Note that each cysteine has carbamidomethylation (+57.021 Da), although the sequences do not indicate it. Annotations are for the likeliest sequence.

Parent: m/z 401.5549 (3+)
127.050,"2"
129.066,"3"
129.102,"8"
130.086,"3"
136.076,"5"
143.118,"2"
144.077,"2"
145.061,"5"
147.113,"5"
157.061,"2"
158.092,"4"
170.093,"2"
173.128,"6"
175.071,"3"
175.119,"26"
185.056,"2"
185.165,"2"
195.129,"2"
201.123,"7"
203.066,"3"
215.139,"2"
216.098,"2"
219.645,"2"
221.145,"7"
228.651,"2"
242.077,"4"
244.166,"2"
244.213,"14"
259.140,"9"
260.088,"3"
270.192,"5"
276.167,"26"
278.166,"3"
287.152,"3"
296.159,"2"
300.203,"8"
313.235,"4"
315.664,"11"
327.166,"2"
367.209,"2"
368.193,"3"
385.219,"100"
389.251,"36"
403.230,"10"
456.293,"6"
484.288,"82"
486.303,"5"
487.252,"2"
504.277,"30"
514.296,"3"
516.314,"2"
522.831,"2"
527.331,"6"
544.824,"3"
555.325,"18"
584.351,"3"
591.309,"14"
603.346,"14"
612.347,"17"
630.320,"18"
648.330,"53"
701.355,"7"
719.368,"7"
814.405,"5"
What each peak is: 385.22 (b(3)+); 484.29 (b(4)+); 648.33 (y(6)+); 389.25 (y(3)+); 504.28 (y(4)+); 175.12 (y(1)+); 276.17 (y(2)+); 555.33 (b(5)+); 630.32 (y(6)-H2O+); 612.35 (b(6)+); 591.31 (y(5)+); 315.66 (y(6)-H2O++); 259.14 (y(2)-NH3+); 719.37 (y(7)+); 701.36 (y(7)-H2O+); 527.33 (a(5)+); 456.29 (a(4)+); 814.41 (b(8)+); 270.19 (b(2)+); 145.06 (internal-GS); 158.09 (y(1)-NH3+); 242.08 (internal-GSD-H2O); 203.07 (internal-SD); 129.07 (internal-AG); 368.19 (b(3)-NH3+); 584.35 (a(6)+); 260.09 (internal-GSD); 287.15 (y(5)-H2O++); 278.17 (b(5)++); 175.07 (internal-SD-CO); 127.05 (internal-GS-H2O); 195.13 (y(3)++); 185.06 (internal-SD-H2O); 216.10 (internal-AGS); 487.25 (y(4)-NH3+); 215.14 (internal-IT); 296.16 (y(5)++); 367.21 (b(3)-H2O+)
Best hit: RLDVAGSDITR 99%
Modified residues: none
Precursor mass error: +1.1 ppm
Backbone bonds with an ion: 9 of 10
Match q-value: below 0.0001
Source protein: Actin-related protein 2 (EHI_111050, C4M5I6)
Location: 174-184
Order not fixed by the main ion series: R1-L2

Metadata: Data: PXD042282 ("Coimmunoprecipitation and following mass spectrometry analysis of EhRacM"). Sample source (organism): Entamoeba histolytica HM-1:IMSS. Recorded for this sample: strain: HM-1:IMSS; material: trophozoites; genotype: HA-EhRacM overexpression; treatment: DSP crosslinking; medium: BIS medium; extract: anti-HA co-immunoprecipitation eluate. Proteolysis: trypsin. The mass spectrometer was Orbitrap Fusion Lumos.